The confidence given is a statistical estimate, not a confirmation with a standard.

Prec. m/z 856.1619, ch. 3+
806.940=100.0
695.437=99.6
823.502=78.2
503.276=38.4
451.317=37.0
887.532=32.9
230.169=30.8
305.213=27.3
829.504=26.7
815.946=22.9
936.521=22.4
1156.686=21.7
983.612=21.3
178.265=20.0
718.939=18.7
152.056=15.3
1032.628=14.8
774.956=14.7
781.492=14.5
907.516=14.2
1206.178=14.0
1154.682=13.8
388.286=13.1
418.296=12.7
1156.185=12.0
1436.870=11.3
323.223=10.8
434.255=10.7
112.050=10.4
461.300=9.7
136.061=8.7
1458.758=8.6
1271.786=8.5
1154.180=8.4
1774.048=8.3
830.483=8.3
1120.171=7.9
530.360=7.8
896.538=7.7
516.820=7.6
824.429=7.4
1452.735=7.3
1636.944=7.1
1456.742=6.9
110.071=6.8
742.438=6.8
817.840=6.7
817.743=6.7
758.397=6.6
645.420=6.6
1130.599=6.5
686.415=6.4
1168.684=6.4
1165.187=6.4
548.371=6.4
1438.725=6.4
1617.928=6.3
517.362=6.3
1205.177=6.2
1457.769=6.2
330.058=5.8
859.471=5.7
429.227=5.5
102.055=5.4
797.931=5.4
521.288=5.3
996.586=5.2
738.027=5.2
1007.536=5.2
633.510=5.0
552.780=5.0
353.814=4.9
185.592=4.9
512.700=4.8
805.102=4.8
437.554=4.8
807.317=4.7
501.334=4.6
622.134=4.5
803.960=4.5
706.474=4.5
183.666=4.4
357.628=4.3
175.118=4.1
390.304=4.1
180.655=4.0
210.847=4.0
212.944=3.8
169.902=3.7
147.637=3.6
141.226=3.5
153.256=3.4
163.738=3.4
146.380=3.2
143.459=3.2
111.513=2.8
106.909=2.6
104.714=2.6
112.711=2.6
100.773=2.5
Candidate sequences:
#1 (+304.21)-ES(+79.97)PK(+304.21)PK(+304.21)PDPFK(+304.21), 98%
Mods: a TMTpro tag on the N-terminus, phosphorylation on S2, a TMTpro tag on K4, a TMTpro tag on K6 and a TMTpro tag on K11 | Formula: C91[13C]28H193N18[15N]8O32P | Precursor error: -2.9 ppm | Share of listed intensity explained: 42% | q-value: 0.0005 | Observed mass: 2565.464 Da
Marked peaks: {"y(1)": 451.317, "y(3)": 695.437, "y(5)": 907.516, "y(7)": 1436.870, "y(7)^2+": 718.939, "y(9)^2+": 983.612, "b(1)": 434.255, "b(4)": 1130.599, "b(6)^2+": 830.483, "b(8)^2+": 936.521, "b(2)-H3PO4": 503.276, "b(4)-H3PO4": 1032.628, "b(4)-H3PO4^2+": 516.820, "b(6)-H3PO4^2+": 781.492, "b(8)-H3PO4": 1774.048, "b(8)-H3PO4^2+": 887.532, "precursor-H3PO4^3+": 823.502, "int. PK(+304.21)PD": 742.438, "int. PK(+304.21)PK(+304.21)PD": 1271.786, "immonium E": 102.055, "intact tag": 305.213}

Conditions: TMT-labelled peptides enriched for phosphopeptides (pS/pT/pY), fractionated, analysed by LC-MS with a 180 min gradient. Conditions of this sample: fraction: 1. Peptides were produced with trypsin as the protease. Fragmented using HCD.